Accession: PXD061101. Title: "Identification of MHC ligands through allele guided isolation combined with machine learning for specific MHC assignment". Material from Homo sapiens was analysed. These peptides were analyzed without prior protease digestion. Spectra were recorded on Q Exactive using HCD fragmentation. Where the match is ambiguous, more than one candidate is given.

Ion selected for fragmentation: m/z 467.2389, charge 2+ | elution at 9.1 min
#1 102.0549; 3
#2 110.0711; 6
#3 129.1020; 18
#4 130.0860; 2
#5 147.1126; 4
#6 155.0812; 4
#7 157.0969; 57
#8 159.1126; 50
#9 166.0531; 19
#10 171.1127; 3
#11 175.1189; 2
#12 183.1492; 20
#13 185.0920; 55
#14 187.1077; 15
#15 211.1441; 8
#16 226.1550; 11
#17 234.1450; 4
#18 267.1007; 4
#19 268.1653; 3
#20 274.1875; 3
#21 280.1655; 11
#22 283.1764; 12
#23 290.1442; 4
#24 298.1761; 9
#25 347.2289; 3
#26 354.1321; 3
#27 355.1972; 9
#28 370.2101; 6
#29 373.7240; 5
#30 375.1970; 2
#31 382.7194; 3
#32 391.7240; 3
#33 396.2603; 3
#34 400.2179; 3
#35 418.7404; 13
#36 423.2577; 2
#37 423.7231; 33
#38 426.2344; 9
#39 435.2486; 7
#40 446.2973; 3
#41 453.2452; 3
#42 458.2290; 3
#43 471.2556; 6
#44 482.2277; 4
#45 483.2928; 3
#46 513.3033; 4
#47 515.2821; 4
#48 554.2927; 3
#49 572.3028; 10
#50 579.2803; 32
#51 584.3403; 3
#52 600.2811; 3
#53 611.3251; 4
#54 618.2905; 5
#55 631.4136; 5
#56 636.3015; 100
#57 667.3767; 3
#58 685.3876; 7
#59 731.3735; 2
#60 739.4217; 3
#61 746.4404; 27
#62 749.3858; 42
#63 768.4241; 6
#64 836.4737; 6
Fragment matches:
166.0531: y1
267.1007: y2
354.1321: y3
482.2277: y4
579.2803: y5
290.1442: y5^2+
636.3015: y6
749.3858: y7
375.1970: y7^2+
423.7231: y8^2+
185.0920: b2
298.1761: b3
355.1972: b4
667.3767: b7
768.4241: b8
102.0549: y1-CH4SO
515.2821: y5-CH4SO
572.3028: y6-CH4SO
618.2905: y6-H2O
685.3876: y7-CH4SO
731.3735: y7-H2O
391.7240: y8-CH4SO^2+
280.1655: b3-H2O
157.0969: a2
458.2290: parent-H2O^2+
155.0812: GP internal
171.1127: IG internal
183.1492: PI-CO internal
211.1441: PI internal
226.1550: PK internal
268.1653: PIG internal
283.1764: GPK internal
370.2101: GPKS internal
396.2603: IGPK internal
Putative peptide: SPIGPKSTM[+15.9949]
Match probability: 99%
Molecular formula: C39H68N10O14S | Calculated monoisotopic mass: 932.4637 Da | Source protein: Tensin-3 (TNS3, Q68CZ2) | Residues: 901-909 | Residues the ladder does not order: none